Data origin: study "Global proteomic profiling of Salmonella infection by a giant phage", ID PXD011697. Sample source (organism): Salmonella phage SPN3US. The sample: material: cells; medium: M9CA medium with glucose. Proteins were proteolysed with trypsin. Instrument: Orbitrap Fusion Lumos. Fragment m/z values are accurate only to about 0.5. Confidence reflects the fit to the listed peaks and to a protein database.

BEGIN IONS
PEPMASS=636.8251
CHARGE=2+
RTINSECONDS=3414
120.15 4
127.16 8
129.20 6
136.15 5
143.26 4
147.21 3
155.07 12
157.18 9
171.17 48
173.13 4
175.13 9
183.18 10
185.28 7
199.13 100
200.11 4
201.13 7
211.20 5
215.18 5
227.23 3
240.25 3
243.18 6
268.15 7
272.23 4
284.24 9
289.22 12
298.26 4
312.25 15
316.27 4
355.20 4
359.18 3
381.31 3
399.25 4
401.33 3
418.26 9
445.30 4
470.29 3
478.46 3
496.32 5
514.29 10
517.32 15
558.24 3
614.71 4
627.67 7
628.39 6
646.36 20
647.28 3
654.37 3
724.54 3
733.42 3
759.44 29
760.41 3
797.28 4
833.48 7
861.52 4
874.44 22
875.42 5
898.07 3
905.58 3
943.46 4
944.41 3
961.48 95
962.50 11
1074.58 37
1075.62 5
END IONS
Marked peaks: y1+ = 175.13 | y2+ = 289.22 | y3+ = 418.26 | y4+ = 517.32 | y5+ = 646.36 | y6+ = 759.44 | y7+ = 874.44 | y8+ = 961.48 | y9+ = 1074.58 | b2+ = 199.13 | b3+ = 312.25 | b4+ = 399.25 | b5+ = 514.29 | y1-H2O+ = 157.18 | y2-NH3+ = 272.23 | y8-H2O+ = 943.46 | b4-H2O+ = 381.31 | b5-H2O+ = 496.32 | a2+ = 171.17 | a3+ = 284.24 | y5+ iso1 = 647.28 | y6+ iso1 = 760.41 | y7+ iso1 = 875.42 | y8+ iso1 = 962.50 | y9+ iso1 = 1075.62
Possible identities:
1. (+26)-TAISDLEVENR: 85%
2. something unlisted: 15%
Intensity explained: 73%; Observed mass: 1271.636 Da; Order taken from the database: T1-A2